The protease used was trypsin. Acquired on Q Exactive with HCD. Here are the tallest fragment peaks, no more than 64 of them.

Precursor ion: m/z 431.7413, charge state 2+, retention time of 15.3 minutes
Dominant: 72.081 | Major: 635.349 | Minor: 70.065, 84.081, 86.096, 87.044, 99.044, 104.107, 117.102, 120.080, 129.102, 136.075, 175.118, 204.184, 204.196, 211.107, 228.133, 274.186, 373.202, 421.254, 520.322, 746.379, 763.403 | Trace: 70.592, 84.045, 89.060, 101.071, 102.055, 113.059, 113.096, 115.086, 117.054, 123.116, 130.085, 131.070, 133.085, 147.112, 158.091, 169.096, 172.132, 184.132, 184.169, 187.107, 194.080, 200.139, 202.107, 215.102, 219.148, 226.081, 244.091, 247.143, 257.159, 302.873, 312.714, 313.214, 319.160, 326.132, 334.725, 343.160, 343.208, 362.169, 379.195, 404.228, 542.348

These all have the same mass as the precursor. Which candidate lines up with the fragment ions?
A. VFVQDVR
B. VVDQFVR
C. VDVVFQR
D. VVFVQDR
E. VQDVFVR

Answer: E
Matched b and y ions stand at 4 for A, 4 for B, 3 for C, 2 for D and 8 for E.

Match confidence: 0.99
Peak labels: immonium V 72.081; y5+ 635.349; y1+ 175.118; y4+ 520.322; y3+ 421.254; y6-H2O++ 373.202; immonium F 120.080; y6-NH3+ 746.379; b2-NH3+ 211.107; b2+ 228.133; y6+ 763.403; y2+ 274.186; y2-NH3+ 257.159; y3-NH3+ 404.228; b3+ 343.160; int. DVF 362.169; immonium Q-NH3 84.045; int. VF 247.143; int. QD 244.091; immonium Q 101.071; int. DV 215.102; a2+ 200.139; y1-NH3+ 158.091; int. VF-CO 219.148; b3-NH3+ 326.132; int. DV-CO 187.107